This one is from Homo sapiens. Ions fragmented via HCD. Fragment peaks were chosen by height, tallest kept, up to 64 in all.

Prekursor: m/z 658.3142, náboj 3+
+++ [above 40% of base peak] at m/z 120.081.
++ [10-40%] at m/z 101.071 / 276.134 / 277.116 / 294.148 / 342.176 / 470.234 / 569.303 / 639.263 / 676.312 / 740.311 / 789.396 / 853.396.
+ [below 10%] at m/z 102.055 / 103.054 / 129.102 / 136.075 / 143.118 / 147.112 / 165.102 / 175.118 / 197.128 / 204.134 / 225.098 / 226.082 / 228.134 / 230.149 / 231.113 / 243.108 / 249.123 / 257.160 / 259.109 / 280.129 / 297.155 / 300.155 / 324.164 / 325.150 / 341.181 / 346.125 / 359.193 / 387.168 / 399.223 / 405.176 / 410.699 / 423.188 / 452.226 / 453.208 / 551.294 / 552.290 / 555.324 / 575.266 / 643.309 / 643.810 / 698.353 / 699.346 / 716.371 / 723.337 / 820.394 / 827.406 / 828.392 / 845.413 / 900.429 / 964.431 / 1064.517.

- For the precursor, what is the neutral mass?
  Applying (m/z − 1.00728) × 3 yields 1971.921 Da.

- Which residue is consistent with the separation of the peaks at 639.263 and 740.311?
  The spacing comes out at 101.048. That corresponds to threonine (T), residue mass 101.048.

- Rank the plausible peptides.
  {"QNVQVFEFQLTSEEM(+15.99)K": "firm, 99%"}

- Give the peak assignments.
  147.112  y1
294.148  y2
423.188  y3
639.263  y5
740.311  y6
853.396  y7
243.108  b2
342.176  b3
470.234  b4
569.303  b5
716.371  b6
845.413  b7
129.102  y1-H2O
230.149  y2-CH4SO
359.193  y3-CH4SO
405.176  y3-H2O
575.266  y5-CH4SO
676.312  y6-CH4SO
789.396  y7-CH4SO
964.431  y8-NH3
1064.517  y9-CH4SO
225.098  b2-H2O
226.082  b2-NH3
324.164  b3-H2O
325.150  b3-NH3
452.226  b4-H2O
453.208  b4-NH3
551.294  b5-H2O
698.353  b6-H2O
699.346  b6-NH3
827.406  b7-H2O
828.392  b7-NH3
101.071  a1
228.134  VQ internal
249.123  FE-CO internal
259.109  FE-H2O internal
276.134  FQ internal
277.116  FE internal
346.125  SEE internal
102.055  imm E
120.081  imm F